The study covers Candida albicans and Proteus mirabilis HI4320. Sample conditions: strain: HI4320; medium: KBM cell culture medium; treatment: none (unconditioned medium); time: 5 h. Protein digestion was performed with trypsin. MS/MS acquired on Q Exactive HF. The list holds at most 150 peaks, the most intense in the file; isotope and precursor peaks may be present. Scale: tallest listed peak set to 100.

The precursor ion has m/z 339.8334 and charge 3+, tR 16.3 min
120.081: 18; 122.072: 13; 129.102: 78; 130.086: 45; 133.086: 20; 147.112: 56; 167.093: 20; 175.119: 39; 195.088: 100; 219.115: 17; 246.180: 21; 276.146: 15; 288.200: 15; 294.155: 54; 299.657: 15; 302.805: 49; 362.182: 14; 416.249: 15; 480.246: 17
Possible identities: {"GHVPM(+15.99)SM(+15.99)VK": 0.99}
Molecular formula: C42H72N12O13S2 | Monoisotopic mass: 1016.4783 Da | Mass error: +0.0 ppm | Bonds covered: 5 of 8 | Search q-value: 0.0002
Explained peaks:
147.11,y1 +K
246.18,y2 +V
480.25,y4 +SM(+15.99)
195.09,b2 +GH
294.16,b3 +V
129.10,y1-H2O
130.09,y1-NH3
416.25,y4-CH4SO
276.15,b3-H2O
167.09,a2